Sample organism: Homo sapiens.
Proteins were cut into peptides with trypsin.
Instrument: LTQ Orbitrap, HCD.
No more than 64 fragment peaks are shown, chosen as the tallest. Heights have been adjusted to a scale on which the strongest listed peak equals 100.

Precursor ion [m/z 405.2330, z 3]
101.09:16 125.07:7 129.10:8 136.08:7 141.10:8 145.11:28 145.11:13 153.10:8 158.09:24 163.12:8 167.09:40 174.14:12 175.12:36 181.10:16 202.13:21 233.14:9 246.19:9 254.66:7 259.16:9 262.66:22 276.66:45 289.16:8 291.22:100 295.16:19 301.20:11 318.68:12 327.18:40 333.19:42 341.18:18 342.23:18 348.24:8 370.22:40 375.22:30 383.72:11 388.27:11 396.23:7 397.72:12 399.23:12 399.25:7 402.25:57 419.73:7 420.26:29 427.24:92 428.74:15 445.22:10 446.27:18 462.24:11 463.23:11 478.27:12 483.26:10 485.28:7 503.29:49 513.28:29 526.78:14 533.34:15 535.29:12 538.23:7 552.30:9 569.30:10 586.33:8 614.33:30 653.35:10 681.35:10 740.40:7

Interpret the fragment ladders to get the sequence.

The precursor ion (m/z 405.2330, charge 3+) has a neutral mass of 1212.677 Da.

The y ions, taken from the C-terminus, build up from water plus a proton (19.018):
y1 291.22: +272.20 = K(+144.10)
y2 420.26: +129.04 = E
y3 533.34: +113.08 = L/I
Last y -> MH+ (whole peptide): 680.34 = a gap, left open

Start at 1.007 (a proton) and follow the b series from the N-terminus:
b1 259.16: +258.15 = N with the terminal +144.10
b(n) 552.30: +293.14 = a gap, left open
b(n) 681.35: +129.05 = E
Between the last b ion and the whole peptide (MH+ - H2O): 514.32 = a gap, left open

What the steps support is (+144.10)-N[293.14]ELEK(+144.10); they leave the rest open. I and L are not distinguished.

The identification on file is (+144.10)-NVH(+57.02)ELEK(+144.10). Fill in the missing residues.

293.14 = VH(+57.02) (calculated 293.149)
Calculated mass 1212.671 Da; observed 1212.677 Da.

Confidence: 90%
Peak assignments: y1 291.22 | y2 420.26 | y3 533.34 | y5++ 428.74 | y6++ 478.27 | b1 259.16 | b3 552.30 | b3++ 276.66 | b4 681.35 | b4++ 341.18 | b5++ 397.72 | b6++ 462.24 | y2-H2O 402.25 | y5-H2O++ 419.73 | a4 653.35 | precursor-H2O+++ 399.23